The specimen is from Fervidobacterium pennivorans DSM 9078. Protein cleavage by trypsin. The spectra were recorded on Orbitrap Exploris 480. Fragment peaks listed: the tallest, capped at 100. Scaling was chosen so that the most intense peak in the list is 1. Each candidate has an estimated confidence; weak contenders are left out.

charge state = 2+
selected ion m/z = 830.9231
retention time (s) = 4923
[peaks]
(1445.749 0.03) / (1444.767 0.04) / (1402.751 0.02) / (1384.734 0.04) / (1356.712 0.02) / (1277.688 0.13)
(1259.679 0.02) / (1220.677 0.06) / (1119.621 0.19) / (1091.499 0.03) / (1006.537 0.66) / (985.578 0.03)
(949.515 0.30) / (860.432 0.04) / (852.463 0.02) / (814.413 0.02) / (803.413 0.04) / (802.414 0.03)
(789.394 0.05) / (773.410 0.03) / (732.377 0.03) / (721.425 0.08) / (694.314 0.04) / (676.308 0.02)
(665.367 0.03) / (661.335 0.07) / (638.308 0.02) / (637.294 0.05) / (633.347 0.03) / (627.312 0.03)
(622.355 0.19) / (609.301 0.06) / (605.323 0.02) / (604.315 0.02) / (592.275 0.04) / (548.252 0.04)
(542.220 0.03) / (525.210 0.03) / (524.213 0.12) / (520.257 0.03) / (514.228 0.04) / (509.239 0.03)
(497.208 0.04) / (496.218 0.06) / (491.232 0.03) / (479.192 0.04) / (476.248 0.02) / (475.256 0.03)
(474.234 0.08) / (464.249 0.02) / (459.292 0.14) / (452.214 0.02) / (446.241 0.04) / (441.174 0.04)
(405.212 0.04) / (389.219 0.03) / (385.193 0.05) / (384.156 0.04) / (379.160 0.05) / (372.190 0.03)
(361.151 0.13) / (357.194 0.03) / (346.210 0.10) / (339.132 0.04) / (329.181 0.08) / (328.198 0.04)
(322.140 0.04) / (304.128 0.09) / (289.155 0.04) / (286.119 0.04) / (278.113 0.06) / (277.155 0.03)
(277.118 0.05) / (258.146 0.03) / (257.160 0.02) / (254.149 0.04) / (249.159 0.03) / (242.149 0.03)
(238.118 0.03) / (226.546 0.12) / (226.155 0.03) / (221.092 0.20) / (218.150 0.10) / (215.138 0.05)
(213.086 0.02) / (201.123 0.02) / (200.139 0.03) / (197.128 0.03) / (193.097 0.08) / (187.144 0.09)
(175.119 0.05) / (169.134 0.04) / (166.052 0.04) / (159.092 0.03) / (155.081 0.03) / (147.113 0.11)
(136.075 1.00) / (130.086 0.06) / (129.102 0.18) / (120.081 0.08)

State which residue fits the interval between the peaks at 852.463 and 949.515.
The difference is 97.052, which corresponds to proline (P), residue mass 97.053.

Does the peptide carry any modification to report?
No modification to report.

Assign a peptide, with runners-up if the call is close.
YGYGTIGPMVYLQAK
ID confidence: near certain
Alternatives: none

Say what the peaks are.
- 129.102: y1-H2O
- 130.086: y1-NH3
- 136.075: imm. Y
- 147.113: y1
- 155.081: int(GP)
- 187.144: int(TI-CO)
- 193.097: a2
- 197.128: int(TI-H2O)
- 200.139: y2-H2O
- 201.123: y2-NH3
- 215.138: int(TI)
- 218.150: y2
- 221.092: b2
- 242.149: int(LQ)
- 249.159: int(YL-CO)
- 277.155: int(YL)
- 278.113: int(GYG)
- 304.128: int(YGT-H2O)
- 322.140: int(YGT)
- 328.198: y3-H2O
- 329.181: y3-NH3
- 346.210: y3
- 379.160: int(GYGT)
- 384.156: b3
- 405.212: int(YLQ)
- 441.174: b4
- 459.292: y4
- 476.248: int(YLQA)
- 491.232: int(PMVY)
- 514.228: a5
- 524.213: b5-H2O
- 542.220: b5
- 604.315: int(PMVYL)
- 605.323: y5-NH3
- 622.355: y5
- 637.294: b6-H2O
- 694.314: b7-H2O
- 721.425: y6
- 732.377: int(PMVYLQ)
- 852.463: y7
- 949.515: y8
- 1006.537: y9
- 1119.621: y10
- 1220.677: y11
- 1259.679: y12-H2O
- 1277.688: y12

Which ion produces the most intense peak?
The peak at m/z 136.075 is assigned to imm. Y, which represents the immonium ion of tyrosine.

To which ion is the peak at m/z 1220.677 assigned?
The peak at m/z 1220.677 comes from y11, that is, the last 11 residues (TIGPMVYLQAK), charge 1+.

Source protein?
Transporter (Ferpe_1820, H9UEC8), residues 88 to 102.